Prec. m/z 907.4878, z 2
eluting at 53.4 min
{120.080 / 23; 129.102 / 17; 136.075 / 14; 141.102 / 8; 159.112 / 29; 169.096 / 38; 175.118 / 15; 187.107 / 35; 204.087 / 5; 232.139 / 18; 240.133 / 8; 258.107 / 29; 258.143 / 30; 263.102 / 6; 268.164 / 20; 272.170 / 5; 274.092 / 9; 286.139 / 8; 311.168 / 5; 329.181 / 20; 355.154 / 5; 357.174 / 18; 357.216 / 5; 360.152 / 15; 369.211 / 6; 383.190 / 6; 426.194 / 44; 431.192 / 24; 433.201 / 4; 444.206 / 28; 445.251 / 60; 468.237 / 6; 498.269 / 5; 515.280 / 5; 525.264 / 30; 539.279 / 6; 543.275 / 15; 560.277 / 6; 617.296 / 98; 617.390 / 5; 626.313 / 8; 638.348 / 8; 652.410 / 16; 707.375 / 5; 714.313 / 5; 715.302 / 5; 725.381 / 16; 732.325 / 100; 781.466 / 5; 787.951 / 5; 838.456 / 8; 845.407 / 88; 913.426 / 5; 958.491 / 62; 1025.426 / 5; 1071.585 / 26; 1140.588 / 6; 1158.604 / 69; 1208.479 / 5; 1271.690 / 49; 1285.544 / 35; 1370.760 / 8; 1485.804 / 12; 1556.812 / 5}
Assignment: SVAADVISLLLN[Deamidated]GDGGVGR (almost certain)
Formula: C77H132N22O28 | Error: +1.6 ppm | Intensity explained: 75% | Bond coverage: 14 of 18 | Protein match: Thrombomodulin (THBD, P07204) | Protein positions: 65-83 | Measured neutral mass: 1812.961 Da
Ions assigned:
732.33	y8+
617.30	y7+
845.41	y9+
1158.60	y12+
958.49	y10+
445.25	y5+
1271.69	y13+
426.19	b5-H2O+
169.10	b2-H2O+
187.11	b2+
258.14	b3+
525.26	b6-H2O+
159.11	a2+
258.11	int(AAD)
444.21	b5+
329.18	b4+
232.14	y2+
357.17	int(VAAD)
725.38	b8-H2O+
175.12	y1+
543.28	b6+
240.13	b3-H2O+
838.46	b9-H2O+
638.35	b7-H2O+
286.14	int(ADV)
1370.76	y14+
560.28	y6+
1140.59	y12-H2O+
311.17	b4-H2O+
515.28	a6+
715.30	y8-NH3+
1556.81	y16+
714.31	y8-H2O+

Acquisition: The material is from Homo sapiens. Ion dissociation was performed by HCD.